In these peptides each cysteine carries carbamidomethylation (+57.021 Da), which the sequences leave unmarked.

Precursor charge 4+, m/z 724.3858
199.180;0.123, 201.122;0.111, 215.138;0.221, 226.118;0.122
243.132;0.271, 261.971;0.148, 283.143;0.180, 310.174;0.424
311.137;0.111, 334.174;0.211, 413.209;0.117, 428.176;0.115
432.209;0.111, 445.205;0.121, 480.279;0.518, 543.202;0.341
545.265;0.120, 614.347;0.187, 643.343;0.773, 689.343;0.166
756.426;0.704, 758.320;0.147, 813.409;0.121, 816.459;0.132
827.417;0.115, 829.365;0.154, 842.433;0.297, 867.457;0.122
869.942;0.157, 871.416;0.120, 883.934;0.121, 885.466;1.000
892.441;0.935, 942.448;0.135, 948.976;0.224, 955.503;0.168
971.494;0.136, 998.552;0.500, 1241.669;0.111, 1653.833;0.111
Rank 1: SAVDKINNLASKPSNEDLLEIYGLYK
Confidence: 90%
PTMs: none
Molecular formula: C129H208N32O43
Calculated monoisotopic mass: 2893.5073 Da
Source protein: ACB domain-containing protein (TRIADDRAFT_35747, B3RQT0)
Order not fixed by the main ion series: S1-I6, L9-K12, P13-D17, G23-L24, Y25-K26
Fragment annotation:
* 215.138 = internal LE-CO
* 243.132 = internal LE
* 310.174 = y2
* 334.174 = internal IYG
* 413.209 = b8-NH3^2
* 428.176 = internal PSNE
* 480.279 = y4
* 543.202 = internal PSNED
* 614.347 = b6
* 643.343 = y5
* 756.426 = y6
* 827.417 = y14^2
* 842.433 = b8
* 867.457 = y7-H2O
* 883.934 = b17-NH3^2
* 885.466 = y7
* 892.441 = b17^2
* 948.976 = b18^2
* 998.552 = y8
* 1241.669 = b12
* 1653.833 = y14

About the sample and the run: The sample was obtained from Trichoplax sp. H2. Conditions of this sample: material: whole animals. Digestion of the proteins employed trypsin. Instrument: Q Exactive (fragmentation by HCD).